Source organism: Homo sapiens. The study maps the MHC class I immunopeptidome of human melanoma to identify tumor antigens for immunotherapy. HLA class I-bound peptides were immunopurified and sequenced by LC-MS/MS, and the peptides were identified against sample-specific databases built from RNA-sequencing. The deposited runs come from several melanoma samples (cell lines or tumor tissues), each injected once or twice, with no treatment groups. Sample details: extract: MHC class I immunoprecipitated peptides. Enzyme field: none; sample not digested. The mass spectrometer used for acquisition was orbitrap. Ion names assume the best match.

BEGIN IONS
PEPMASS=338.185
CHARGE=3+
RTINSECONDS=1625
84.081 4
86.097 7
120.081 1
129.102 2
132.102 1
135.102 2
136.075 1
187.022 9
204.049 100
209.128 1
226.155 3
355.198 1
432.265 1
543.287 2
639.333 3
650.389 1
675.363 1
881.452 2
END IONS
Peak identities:
mz,ion
132.102,y1 +L
432.265,y4 +RSG
226.155,b2 +KP
355.198,b3 +E
881.452,b8
543.287,y5-H2O
209.128,b2-NH3
84.081,immonium K-NH3
86.097,immonium L/I
Possible identities:
* KPEPERSGL (confidence 90%)
Mods: none
Theoretical neutral mass: 1011.5349 Da
Intensity explained: 16%
Bonds covered: 4 of 8
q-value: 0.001
Protein's organism: Homo sapiens
Observed mass: 1011.533 Da
Order not shown by the fragments: K1-P2, P4-E5, R6-G8